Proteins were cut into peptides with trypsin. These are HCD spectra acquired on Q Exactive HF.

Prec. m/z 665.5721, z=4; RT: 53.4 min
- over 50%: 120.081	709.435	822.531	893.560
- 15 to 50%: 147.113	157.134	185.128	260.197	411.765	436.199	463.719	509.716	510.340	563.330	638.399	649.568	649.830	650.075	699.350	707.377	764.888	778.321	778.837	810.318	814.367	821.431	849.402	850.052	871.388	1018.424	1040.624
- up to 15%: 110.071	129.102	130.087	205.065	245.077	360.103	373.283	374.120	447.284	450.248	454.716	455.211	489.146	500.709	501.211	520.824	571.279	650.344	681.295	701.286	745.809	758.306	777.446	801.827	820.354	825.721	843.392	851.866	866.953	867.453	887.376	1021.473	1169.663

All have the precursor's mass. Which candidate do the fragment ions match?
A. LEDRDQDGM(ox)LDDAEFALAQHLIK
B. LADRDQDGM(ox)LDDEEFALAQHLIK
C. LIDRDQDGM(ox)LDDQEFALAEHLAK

Final answer: B, LADRDQDGM(ox)LDDEEFALAQHLIK. Matched b and y ions stand at 16 for A, 29 for B and 2 for C.

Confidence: very high
Explained peaks: 110.071 imm H; 120.081 imm F; 129.102 y1-H2O; 130.087 y1-NH3; 147.113 y1; 157.134 a2; 185.128 b2; 205.065 internal-GM(ox); 245.077 internal-DE; 260.197 y2; 360.103 internal-DDE; 373.283 y3; 374.120 internal-DEE; 411.765 y7++; 436.199 b8++; 447.284 y8++; 450.248 internal-LAQH; 489.146 internal-DDEE; 500.709 b9-H2O++; 501.211 b9-NH3++; 509.716 b9++; 510.340 y4; 520.824 y9++; 571.279 b5; 638.399 y5; 681.295 b12++; 699.350 b6; 707.377 y12++; 709.435 y6; 745.809 b13++; 764.888 y13++; 801.827 b14-NH3++; 810.318 b14++; 814.367 b7; 821.431 y14++; 822.531 y7; 825.721 y21+++; 843.392 a8; 849.402 y22+++; 871.388 b8; 893.560 y8; 1018.424 b9; 1040.624 y9; 1169.663 y10